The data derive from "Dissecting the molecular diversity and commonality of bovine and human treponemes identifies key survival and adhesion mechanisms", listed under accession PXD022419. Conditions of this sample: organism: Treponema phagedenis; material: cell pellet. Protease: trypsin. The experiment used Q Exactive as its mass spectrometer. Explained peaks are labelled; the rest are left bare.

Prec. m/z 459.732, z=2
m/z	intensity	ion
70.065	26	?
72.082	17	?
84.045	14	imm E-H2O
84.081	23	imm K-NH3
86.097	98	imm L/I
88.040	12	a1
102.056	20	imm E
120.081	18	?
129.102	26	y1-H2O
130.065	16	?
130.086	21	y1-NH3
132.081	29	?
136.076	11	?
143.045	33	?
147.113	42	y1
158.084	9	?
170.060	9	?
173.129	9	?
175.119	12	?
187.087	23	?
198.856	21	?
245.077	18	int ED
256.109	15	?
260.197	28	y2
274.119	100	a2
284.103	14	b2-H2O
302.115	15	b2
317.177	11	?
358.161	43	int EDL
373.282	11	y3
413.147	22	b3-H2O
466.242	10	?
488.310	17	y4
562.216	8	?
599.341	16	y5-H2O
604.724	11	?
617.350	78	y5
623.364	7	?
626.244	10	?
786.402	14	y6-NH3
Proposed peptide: DWEDLIK, 99%
Elemental formula: C42H63N9O14
Monoisotopic mass: 917.4494 Da
Matched intensity: 67%
Cleavages seen: 5 of 6
Residues the ladder does not order: D1-W2